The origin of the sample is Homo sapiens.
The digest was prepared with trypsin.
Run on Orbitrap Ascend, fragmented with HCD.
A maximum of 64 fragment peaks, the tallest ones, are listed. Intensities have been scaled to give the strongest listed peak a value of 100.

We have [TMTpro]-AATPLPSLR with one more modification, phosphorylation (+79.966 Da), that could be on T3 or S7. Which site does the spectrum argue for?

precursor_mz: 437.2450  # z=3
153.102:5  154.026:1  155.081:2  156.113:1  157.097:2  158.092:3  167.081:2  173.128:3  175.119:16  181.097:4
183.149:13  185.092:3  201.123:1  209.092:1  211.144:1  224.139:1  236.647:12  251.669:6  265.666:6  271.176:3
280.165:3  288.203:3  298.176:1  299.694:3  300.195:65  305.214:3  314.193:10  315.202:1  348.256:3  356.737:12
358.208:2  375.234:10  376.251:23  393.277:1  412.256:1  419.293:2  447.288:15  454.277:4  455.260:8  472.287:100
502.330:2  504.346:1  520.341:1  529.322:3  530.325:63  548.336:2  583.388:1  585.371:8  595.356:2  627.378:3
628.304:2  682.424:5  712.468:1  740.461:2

A fit to y4 2+ at 236.647, y3 at 375.234 and y4 at 472.287 is obtained with T3 and not with S7. The site turns out to be T3: [TMTpro]-AAT[Phospho]PLPSLR.

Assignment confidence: almost certain
Fragment assignments: 157.097 int PS-CO, 158.092 y1-NH3, 167.081 int PS-H2O, 173.128 int SL-CO, 175.119 y1, 183.149 int PL-CO, 185.092 int PS, 201.123 int SL, 211.144 int PL, 236.647 y4 2+, 271.176 y2-NH3, 280.165 int LPS-H2O, 288.203 y2, 298.176 int LPS, 305.214 intact tag, 348.256 a1, 358.208 y3-NH3, 375.234 y3, 376.251 b1, 419.293 a2, 447.288 b2, 454.277 y4-H2O, 455.260 y4-NH3, 472.287 y4, 530.325 b3-H3PO4, 585.371 y5, 627.378 b4-H3PO4, 628.304 b3, 682.424 y6, 740.461 b5-H3PO4